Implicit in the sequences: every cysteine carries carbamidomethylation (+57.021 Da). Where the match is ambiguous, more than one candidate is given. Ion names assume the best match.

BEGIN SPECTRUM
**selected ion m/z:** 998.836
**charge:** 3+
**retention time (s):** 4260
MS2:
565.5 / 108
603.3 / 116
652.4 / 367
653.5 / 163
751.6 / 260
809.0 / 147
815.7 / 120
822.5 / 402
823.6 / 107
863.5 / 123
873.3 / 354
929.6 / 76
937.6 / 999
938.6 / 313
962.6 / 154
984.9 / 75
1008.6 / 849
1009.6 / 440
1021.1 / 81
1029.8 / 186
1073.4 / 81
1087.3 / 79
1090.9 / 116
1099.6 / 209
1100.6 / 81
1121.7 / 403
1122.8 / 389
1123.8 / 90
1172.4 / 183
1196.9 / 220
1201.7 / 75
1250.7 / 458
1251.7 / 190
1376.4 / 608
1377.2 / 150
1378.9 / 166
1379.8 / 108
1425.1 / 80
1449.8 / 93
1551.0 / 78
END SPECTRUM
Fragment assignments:
* 565.5 = y5
* 652.4 = y6 +S
* 751.6 = y7 +V
* 822.5 = y8 +A
* 937.6 = y9 +D
* 1008.6 = y10 +A
* 1121.7 = y11 +I
* 1250.7 = y12 +E
* 1378.9 = y13 +Q
* 1449.8 = y14 +A
* 1551.0 = y15 +T
* 1090.9 = y22^2+
* 1196.9 = y24^2+ +LV
* 1376.4 = y27^2+ +PFD
* 603.3 = b5
* 962.6 = b8 +LVF
* 1099.6 = b9 +H
* 809.0 = b16^2+
* 873.3 = b17^2+ +Q
* 1029.8 = b20^2+ +EIA
* 1087.3 = b21^2+ +D
* 1172.4 = b23^2+ +AV
* 1425.1 = b28^2+
* 653.5 = y6 isotope
* 823.6 = y8 isotope
* 938.6 = y9 isotope
* 1009.6 = y10 isotope
* 1100.6 = b9 isotope
* 1251.7 = y12 isotope
* 1379.8 = y13 isotope
Possible peptides:
1) DKPFDLVFHGGSGSTAQEIADAVSYGVVK (very strong, 99%)
Formula: C134H204N34O44
Calculated mass: 2993.4771 Da
Intensity explained: 86%
Cleavages seen: 17 of 28
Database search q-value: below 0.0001
Order not fixed by the main ion series: D1-K2, P3-D5, L6-V7, G10-S14, Y25-V28

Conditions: The biological material was derived from Cutibacterium granulosum DSM 20700. Protein cleavage by trypsin. The peptide ions were fragmented by CID; the mass spectrometer was Orbitrap Fusion Lumos. Expect fragment mass errors of up to 0.5 m/z.